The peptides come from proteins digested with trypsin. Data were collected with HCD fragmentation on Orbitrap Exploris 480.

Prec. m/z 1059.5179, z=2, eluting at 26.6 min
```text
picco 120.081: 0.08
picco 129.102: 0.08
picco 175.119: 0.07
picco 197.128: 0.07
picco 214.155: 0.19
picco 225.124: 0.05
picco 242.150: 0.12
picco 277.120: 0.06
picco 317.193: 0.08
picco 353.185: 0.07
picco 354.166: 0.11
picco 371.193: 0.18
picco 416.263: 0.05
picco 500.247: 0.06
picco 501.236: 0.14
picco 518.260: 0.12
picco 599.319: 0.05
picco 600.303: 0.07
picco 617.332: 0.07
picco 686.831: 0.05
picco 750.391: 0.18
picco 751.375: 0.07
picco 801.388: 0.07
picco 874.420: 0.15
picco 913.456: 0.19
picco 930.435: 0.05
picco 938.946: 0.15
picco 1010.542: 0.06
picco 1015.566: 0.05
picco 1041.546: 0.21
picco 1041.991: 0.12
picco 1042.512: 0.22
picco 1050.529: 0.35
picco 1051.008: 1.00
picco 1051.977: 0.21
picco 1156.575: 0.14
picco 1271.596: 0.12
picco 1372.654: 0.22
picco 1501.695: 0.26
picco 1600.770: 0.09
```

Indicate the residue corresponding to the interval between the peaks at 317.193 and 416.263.
Subtraction gives 99.070, which matches the residue mass of valine (V) (99.068).

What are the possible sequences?
QIEFVETDDKYGNYVAAR, probability 0.99

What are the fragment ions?
120.08 = imm F, 175.12 = y1, 214.16 = a2, 225.12 = b2-17, 242.15 = b2, 277.12 = int(EF), 317.19 = y3, 353.19 = b3-18, 354.17 = b3-17, 371.19 = b3, 416.26 = y4, 500.25 = b4-18, 501.24 = b4-17, 518.26 = b4, 599.32 = b5-18, 600.30 = b5-17, 617.33 = b5, 686.83 = y12^2, 750.39 = y7, 874.42 = y15^2, 913.46 = y8, 930.44 = y16-17^2, 938.95 = y16^2, 1041.55 = y9, 1051.01 = prec-17^2, 1156.58 = y10, 1271.60 = y11, 1372.65 = y12, 1501.70 = y13, 1600.77 = y14

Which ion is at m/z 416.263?
The peak at m/z 416.263 belongs to y4, i.e. the last 4 residues (VAAR), charge 1+.

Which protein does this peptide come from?
Similar to amino acid ABC transporter substrate-binding protein (MMP0712, Q6LZB7, Methanococcus maripaludis), residues 68 to 85.

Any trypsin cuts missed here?
Uncut after K10; total 1.

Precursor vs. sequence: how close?
Error +6.9 ppm vs. calculated m/z 1059.5106.